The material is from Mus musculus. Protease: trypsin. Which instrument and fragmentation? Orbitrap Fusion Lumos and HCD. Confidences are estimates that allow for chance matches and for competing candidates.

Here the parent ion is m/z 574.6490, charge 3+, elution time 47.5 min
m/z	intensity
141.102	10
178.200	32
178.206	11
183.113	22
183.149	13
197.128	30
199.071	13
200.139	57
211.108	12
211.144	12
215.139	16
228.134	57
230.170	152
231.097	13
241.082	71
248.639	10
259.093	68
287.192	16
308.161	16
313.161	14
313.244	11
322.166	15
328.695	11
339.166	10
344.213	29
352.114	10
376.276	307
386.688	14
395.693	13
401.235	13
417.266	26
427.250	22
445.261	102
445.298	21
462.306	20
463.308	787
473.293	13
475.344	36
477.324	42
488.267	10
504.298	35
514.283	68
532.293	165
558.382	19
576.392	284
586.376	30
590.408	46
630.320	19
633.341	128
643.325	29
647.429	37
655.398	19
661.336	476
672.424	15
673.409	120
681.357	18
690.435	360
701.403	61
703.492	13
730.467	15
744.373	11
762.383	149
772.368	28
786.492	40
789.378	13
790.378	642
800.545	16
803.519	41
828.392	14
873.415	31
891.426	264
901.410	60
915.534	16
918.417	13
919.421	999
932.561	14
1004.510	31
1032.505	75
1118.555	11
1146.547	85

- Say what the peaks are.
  [(200.139, "int(IN-CO)"), (228.134, "int(IN)"), (230.170, "whole tag"), (231.097, "int(EE-CO)"), (241.082, "int(EE-H2O)"), (259.093, "int(EE)"), (287.192, "b1"), (344.213, "b2"), (376.276, "y1"), (417.266, "a3"), (427.250, "b3-H2O"), (445.261, "b3"), (445.298, "y2-H2O"), (463.308, "y2"), (504.298, "a4"), (514.283, "b4-H2O"), (532.293, "b4"), (558.382, "y3-H2O"), (576.392, "y3"), (633.341, "a5"), (643.325, "b5-H2O"), (661.336, "b5"), (672.424, "y4-H2O"), (673.409, "y4-NH3"), (681.357, "y10-NH3^2"), (690.435, "y4"), (762.383, "a6"), (772.368, "b6-H2O"), (786.492, "y5-NH3"), (790.378, "b6"), (803.519, "y5"), (891.426, "a7"), (901.410, "b7-H2O"), (915.534, "y6-NH3"), (919.421, "b7"), (932.561, "y6"), (1004.510, "a8"), (1032.505, "b8"), (1118.555, "a9"), (1146.547, "b9")]

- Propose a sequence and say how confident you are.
  1) [TMT6plex]-GGTSEEEINLSK[TMT6plex] (0.99)

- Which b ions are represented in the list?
  b1, b2, b3, b4, b5, b6, b7, b8 and b9.